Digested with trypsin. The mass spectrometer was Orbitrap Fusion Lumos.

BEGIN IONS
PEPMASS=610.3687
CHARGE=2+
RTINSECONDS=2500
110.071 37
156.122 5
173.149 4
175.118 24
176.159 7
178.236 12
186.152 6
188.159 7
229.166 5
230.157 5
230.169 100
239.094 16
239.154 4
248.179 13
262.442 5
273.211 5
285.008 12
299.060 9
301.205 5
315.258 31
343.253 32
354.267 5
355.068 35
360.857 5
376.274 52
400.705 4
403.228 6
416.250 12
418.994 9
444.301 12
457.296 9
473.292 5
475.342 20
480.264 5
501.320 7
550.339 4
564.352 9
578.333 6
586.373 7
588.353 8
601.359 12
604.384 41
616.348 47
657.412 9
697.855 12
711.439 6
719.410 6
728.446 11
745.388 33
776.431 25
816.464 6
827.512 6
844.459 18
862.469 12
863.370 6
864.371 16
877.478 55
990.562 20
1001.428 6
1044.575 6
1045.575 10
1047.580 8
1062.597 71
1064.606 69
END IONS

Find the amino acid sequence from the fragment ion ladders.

For the precursor at m/z 610.3687 in charge state 2+, the neutral mass is 1218.723 Da.

y ions read from the C-terminal end; the starting point is water plus a proton (19.018):
y1 376.274: +357.256 = K(+229.16)
y2 475.342: +99.068 = V
y3 604.384: +129.042 = E
y4 719.410: +115.026 = D
y5 776.431: +57.021 = G
y6 877.478: +101.047 = T
Last y ion to whole peptide (MH+): 342.25 = L/I with the terminal +229.16

From a start of one proton (1.007), the b ions read from the N-terminal end:
b1 343.253: +342.246 = L/I with the terminal +229.16
b2 444.301: +101.048 = T
b3 501.320: +57.019 = G
b4 616.348: +115.028 = D
b5 745.388: +129.040 = E
b6 844.459: +99.071 = V
From the last b ion to the whole peptide (MH+, less water): 357.26 = K(+229.16)

The matched sequence, (+229.16)-LTGDEVK(+229.16), has a theoretical mass of 1218.723 Da. Telling L from I takes more than these masses.

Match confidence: 0.99
Ion assignments: 230.169 tag ion | 315.258 a1 | 343.253 b1 | 376.274 y1 | 444.301 b2 | 475.342 y2 | 501.320 b3 | 586.373 y3-H2O | 588.353 a4 | 601.359 prec-H2O 2+ | 604.384 y3 | 616.348 b4 | 719.410 y4 | 745.388 b5 | 776.431 y5 | 816.464 a6 | 844.459 b6 | 877.478 y6